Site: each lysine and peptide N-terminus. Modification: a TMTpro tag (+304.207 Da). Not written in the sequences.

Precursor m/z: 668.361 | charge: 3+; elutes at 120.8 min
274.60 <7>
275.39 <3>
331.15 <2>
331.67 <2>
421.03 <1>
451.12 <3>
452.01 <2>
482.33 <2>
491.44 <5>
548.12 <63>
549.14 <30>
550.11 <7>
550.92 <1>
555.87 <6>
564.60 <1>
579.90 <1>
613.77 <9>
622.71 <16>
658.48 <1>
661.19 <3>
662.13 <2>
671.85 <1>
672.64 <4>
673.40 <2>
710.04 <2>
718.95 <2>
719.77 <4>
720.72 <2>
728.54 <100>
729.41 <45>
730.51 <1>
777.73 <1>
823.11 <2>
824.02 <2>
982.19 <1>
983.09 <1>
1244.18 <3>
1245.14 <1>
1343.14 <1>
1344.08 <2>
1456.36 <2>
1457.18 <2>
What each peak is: 274.60 -> y(2)²⁺ | 331.15 -> y(3)²⁺ | 451.12 -> y(1) | 491.44 -> b(6)²⁺ | 548.12 -> y(2) | 549.14 -> y(2)+i | 613.77 -> b(8)-NH3²⁺ or b(8)-H2O²⁺ | 622.71 -> b(8)²⁺ | 661.19 -> y(3) | 662.13 -> y(3)+i | 728.54 -> b(10)²⁺
Candidate: M[+15.9949]QENGTFDVLPK
Match probability: 99%
Mods: oxidation on M1
Calculated mass: 2002.0691 Da
Order not shown by the fragments: M1-T6, F7-D8

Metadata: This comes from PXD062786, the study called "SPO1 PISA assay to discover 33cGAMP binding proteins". Sample from Bacillus phage SPO1. The study asks which proteins in Bacillus phage SPO1-infected cell lysate bind the bacterial immune signal 3′3′-cGAMP, as part of discovering the anti-CBASS protein Acb4. Lysates were incubated with buffer, 3′3′-cGAMP or 3′3′-cGG, heated across a temperature gradient, and the soluble proteins were compared by TMT-multiplexed proteome integral solubility alteration (PISA) proteomics. Conditions of this sample: material: phage-infected cell lysate; extract: soluble protein after heat treatment (PISA); multiplexed conditions: buffer control, 3′3′-cGAMP 200 µM, 3′3′-cGG 200 µM; heat gradient 48–58 °C. The digesting enzyme was trypsin. Data were collected with CID fragmentation on Orbitrap Eclipse. Fragment masses are of low resolution, good to about 0.5 m/z.